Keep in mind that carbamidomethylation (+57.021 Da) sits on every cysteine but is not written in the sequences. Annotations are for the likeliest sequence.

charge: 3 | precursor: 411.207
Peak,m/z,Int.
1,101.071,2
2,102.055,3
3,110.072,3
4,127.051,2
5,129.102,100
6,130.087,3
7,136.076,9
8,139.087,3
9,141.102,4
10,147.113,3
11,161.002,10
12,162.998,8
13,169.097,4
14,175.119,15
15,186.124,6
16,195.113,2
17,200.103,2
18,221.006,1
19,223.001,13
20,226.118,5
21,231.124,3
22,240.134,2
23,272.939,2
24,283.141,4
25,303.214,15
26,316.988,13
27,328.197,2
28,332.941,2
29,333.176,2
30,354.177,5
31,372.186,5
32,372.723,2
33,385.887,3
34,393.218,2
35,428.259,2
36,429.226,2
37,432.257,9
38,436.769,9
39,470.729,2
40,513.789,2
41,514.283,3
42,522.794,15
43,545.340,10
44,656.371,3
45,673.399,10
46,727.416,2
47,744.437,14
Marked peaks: 147.11 [y1] | 333.18 [y3] | 470.73 [y8²⁺] | 429.23 [b3] | 129.10 [y1-H2O] | 130.09 [y1-NH3] | 101.07 [imm(Q)] | 102.06 [imm(E)] | 110.07 [imm(H)] | 136.08 [imm(Y)]
Peptide: YKHVEQNGEK, 90%
Theoretical neutral mass: 1230.5993 Da | Neutral mass: 1230.599 Da

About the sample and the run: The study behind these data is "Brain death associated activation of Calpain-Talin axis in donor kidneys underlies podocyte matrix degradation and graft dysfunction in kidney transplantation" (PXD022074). Sample from Homo sapiens. The proteins had been digested by trypsin. Acquired on Q Exactive HF.